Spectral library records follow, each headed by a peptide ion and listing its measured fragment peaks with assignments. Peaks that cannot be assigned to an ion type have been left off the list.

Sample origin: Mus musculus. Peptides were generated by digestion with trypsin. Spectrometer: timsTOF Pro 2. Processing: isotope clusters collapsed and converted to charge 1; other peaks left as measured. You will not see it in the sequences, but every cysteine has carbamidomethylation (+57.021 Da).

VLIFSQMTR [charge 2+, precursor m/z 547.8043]
233.1640 2.2 = internal IF-CO;
261.1573 1.9 = internal IF;
326.2440 6.0 = b3;
407.2066 3.5 = y3;
441.7288 1.4 = y7²⁺;
535.2606 9.0 = y4;
622.2955 33.3 = y5;
751.3580 2.9 = y6-H2O;
769.3631 100.0 = y6;
864.4312 3.4 = y7-H2O;
882.4470 76.5 = y7;
995.5331 2.1 = y8
Estimated confidence: 99%

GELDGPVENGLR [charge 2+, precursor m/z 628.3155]
415.1798 10.8 = b4;
459.2637 9.8 = y4;
472.2044 11.2 = b5;
588.3105 26.8 = y5;
668.3185 8.2 = b7;
784.4271 55.2 = y7;
841.4496 66.7 = y8;
956.4787 69.4 = y9;
1051.5483 11.7 = y10-H2O;
1052.5314 14.4 = y10-NH3;
1069.5577 43.8 = y10;
1255.6191 100.0 = precursor
Estimated confidence: 99%